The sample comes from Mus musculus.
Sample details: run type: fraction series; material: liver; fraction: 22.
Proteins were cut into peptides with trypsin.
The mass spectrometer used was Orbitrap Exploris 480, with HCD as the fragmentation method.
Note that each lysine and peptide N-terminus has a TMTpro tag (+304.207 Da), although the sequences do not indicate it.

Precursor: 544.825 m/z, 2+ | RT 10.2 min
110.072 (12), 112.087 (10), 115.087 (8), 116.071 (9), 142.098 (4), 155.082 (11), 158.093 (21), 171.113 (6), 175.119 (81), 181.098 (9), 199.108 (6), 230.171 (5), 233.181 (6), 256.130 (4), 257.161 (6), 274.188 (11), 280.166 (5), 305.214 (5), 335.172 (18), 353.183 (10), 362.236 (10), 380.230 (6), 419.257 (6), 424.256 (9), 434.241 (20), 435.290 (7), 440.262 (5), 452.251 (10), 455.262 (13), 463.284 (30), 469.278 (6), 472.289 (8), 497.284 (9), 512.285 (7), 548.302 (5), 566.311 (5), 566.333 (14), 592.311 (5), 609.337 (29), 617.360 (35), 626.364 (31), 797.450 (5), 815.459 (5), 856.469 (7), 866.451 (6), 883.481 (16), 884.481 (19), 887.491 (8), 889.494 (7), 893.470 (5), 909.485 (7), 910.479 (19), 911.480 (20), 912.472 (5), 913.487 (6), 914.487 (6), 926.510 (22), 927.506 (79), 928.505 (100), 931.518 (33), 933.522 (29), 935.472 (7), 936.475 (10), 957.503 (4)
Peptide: GTPGPTVR
Confidence: near certain, 99%
Modifications: only the fixed ones; Calculated mass: 1087.6310 Da; Explained intensity: 36%; Source protein: Calpain-5 (Capn5, O08688); Observed mass: 1087.635 Da; Residues whose order the peaks leave open: P3-G4, P5-T6
Interpreted peaks:
* 112.087 = R-NH3 immonium
* 158.093 = y1-NH3+
* 175.119 = y1+
* 256.130 = internal TPG
* 257.161 = y2-NH3+
* 274.188 = y2+
* 305.214 = intact tag
* 353.183 = internal TPGP
* 362.236 = b1+
* 435.290 = a2+
* 452.251 = internal PGPTV
* 455.262 = y4-NH3+
* 463.284 = b2+
* 472.289 = y4+
* 512.285 = y5-NH3+
* 609.337 = y6-NH3+
* 617.360 = b4+
* 626.364 = y6+
* 797.450 = b6-H2O+
* 815.459 = b6+